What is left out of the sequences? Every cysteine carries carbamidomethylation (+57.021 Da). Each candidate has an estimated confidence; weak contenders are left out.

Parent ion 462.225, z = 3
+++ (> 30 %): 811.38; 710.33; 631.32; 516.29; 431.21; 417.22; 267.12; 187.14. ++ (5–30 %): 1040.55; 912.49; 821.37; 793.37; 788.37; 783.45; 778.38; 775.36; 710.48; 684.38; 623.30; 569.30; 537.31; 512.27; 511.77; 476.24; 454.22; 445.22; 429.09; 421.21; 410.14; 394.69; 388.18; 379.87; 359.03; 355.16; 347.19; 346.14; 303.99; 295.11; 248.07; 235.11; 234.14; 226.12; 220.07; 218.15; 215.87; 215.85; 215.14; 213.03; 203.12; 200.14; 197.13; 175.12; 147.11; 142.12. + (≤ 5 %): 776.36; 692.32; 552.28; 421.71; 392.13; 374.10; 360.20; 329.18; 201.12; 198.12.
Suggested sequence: SCPQEVSAHLTR
Certainty: 90%
Other contenders: -
PTMs: only the fixed ones; Theoretical neutral mass: 1383.6565 Da; Explained intensity: 11%; Backbone bonds with an ion: 6 of 11; Protein match: Armadillo repeat-containing protein 6 (ARMC6, A0A3Q1NCV1); Position in protein: 134-145; Organism: Bos taurus; Observed mass: 1383.653 Da; Order not fixed by the main ion series: S1-C2, S7-T11
Annotation:
175.12: y1
684.38: y6
783.45: y7
912.49: y8
1040.55: y9
569.30: y10^2+
379.87: y10^3+
248.07: b2
511.77: y9-H2O^2+
512.27: y9-NH3^2+
220.07: a2
Apparently also in the isolation window: ITSFEEAK (2+), giving y1 147.11, b2 215.14, y2 218.15, y3 347.19, y4 476.24, y5 623.30, y6 710.33, y7 811.38

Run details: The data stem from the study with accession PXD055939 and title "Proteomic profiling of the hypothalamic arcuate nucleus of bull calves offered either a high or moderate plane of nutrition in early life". The sample was sourced from Bos taurus. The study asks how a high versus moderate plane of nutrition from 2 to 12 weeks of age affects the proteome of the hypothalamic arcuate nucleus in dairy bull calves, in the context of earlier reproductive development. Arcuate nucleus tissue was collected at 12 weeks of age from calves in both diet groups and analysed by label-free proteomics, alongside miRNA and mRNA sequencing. Experimental condition: material: hypothalamic arcuate nucleus. Proteins were digested with trypsin. Tandem mass spectra were obtained on Q Exactive HF by means of HCD fragmentation.